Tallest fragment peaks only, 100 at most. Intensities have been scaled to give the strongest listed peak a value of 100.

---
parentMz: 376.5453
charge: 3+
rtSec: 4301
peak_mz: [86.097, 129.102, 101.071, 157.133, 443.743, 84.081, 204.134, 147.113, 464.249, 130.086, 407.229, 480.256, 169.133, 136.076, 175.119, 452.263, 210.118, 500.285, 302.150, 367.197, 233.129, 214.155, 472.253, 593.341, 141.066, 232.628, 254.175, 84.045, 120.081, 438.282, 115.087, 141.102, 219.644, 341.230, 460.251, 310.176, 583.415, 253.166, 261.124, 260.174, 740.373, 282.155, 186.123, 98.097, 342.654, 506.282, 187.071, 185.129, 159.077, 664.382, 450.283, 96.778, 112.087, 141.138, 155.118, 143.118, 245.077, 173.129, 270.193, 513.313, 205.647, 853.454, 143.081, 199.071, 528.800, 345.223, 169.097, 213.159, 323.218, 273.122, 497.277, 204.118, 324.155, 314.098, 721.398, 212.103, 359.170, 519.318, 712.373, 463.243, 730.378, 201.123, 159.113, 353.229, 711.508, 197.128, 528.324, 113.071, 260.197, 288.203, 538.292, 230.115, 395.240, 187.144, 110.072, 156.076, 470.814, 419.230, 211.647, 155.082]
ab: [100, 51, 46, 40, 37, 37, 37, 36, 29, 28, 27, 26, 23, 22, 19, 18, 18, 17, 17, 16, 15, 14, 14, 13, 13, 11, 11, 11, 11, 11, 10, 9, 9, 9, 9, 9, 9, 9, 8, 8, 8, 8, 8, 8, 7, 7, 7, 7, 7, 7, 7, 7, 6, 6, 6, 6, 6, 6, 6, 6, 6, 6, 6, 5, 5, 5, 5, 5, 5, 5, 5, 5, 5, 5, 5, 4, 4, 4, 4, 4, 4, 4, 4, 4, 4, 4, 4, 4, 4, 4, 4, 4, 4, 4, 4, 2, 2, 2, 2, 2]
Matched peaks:
* 147.113 = y1+ +K
* 310.176 = y2+ +Y
* 407.229 = y3+ +P
* 204.118 = y3++
* 472.253 = y7++
* 528.800 = y8++ +I
* 185.129 = b2+ +AI
* 341.230 = b3+ +R
* 438.282 = b4+ +P
* 219.644 = b4++
* 721.398 = b6+ +PE[Carbamidomethyl]
* 129.102 = y1-H2O+
* 130.086 = y1-NH3+
* 463.243 = y7-H2O++
* 323.218 = b3-H2O+
* 157.133 = a2+
* 84.081 = imm. K-NH3
* 86.097 = imm. L/I
* 112.087 = imm. R-NH3
* 136.076 = imm. Y
Top hit: AIRPPE[Carbamidomethyl]PYK (65%); [Carbamidomethyl]-AIRPPEPYK (5%)
The site of the modification is ambiguous.

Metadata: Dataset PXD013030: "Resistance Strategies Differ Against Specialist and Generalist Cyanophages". Sample details: organism: Synechococcus; treatment: cyanophage infection. The sample was digested using trypsin. Note that the data were acquired on Q Exactive with HCD fragmentation.